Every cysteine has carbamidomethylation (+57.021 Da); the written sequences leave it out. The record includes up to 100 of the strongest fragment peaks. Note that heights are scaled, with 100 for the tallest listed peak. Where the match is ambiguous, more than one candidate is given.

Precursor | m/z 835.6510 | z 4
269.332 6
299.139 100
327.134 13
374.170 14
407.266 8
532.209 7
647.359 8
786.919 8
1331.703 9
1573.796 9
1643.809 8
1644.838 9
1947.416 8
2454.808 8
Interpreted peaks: 407.266 is y3 +LFK, 1331.703 is y10, 786.919 is y13++ +GPS, 327.134 is b2 +YY, 532.209 is b8-NH3++, 299.139 is a2, 374.170 is int PFE
Candidate: YYDQPFEHDAMSIVAGPSFMQYLNKLFK
How sure: possible, 60%

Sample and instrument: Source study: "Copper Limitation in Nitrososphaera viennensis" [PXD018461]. Organism: Nitrososphaera viennensis EN76. Experimental condition: strain: EN76; material: cells; treatment: copper limitation (TETA chelator); time: 13 days; extract: TRIzol protein extract. Digest: trypsin. Recorded on Q Exactive Plus. Multiply charged fragments may be listed at their singly charged m/z, since the data were charge-deconvoluted.